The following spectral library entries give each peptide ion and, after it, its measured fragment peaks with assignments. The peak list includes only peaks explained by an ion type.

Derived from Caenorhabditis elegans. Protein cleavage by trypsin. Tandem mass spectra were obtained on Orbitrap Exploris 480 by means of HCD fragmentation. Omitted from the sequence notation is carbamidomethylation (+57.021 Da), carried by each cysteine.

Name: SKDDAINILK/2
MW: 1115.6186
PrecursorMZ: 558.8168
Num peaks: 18
129.101 100 y1-H2O
130.086 11 y1-NH3
147.112 18 y1
198.123 4 b2-H2O
199.108 4 b2-NH3
216.134 11 b2
260.196 11 y2
302.098 3 DDA internal
331.159 4 b3
415.179 4 DDAI internal
487.322 5 y4
515.298 8 y9++
630.306 4 b6
671.443 5 y6
744.351 6 b7
786.465 6 y7
857.433 6 b8
901.488 31 y8
Certainty: 0.99